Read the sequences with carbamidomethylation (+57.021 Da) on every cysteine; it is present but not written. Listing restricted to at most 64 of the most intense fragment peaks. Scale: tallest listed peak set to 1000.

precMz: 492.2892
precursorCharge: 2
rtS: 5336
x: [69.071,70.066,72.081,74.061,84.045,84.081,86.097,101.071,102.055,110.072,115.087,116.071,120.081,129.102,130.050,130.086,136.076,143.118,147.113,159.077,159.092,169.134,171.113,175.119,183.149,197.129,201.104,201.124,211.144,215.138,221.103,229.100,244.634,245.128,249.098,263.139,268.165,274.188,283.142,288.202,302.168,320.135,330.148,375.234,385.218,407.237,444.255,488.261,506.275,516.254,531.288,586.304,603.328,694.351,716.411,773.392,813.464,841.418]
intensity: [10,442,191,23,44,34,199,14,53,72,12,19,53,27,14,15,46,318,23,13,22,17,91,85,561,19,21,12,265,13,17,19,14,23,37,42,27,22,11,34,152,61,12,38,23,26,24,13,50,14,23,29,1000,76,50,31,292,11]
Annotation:
- 175.119: y1
- 274.188: y2
- 375.234: y3
- 506.275: y4
- 603.328: y5
- 302.168: y5++
- 716.411: y6
- 813.464: y7
- 407.237: y7++
- 171.113: b2
- 268.165: b3
- 488.261: y4-H2O
- 244.634: y4-H2O++
- 245.128: y4-NH3++
- 586.304: y5-NH3
- 143.118: a2
- 169.134: int. VP-CO
- 183.149: int. PL-CO
- 197.129: int. VP
- 201.104: int. PM-CO
- 201.124: int. TV
- 211.144: int. PL
- 229.100: int. PM
- 330.148: int. PMT
- 70.066: imm P
- 72.081: imm V
- 74.061: imm T
- 86.097: imm L/I
Likeliest peptide: AVPLPMTVR
Reliability: very high
Elemental formula: C44H78N12O11S; Monoisotopic mass: 982.5634 Da; Share of listed intensity explained: 82%; Cleavages seen: 7 of 8; Order not shown by the fragments: A1-V2

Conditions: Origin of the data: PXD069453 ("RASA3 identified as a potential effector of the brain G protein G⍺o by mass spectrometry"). Biological source: Mus musculus. Recorded for this sample: material: whole brain lysate immunoprecipitate; treatment: control IgG IP; extract: gel plug in-gel tryptic digest. Proteins were cut into peptides with trypsin. Acquisition was done on Q Exactive Plus.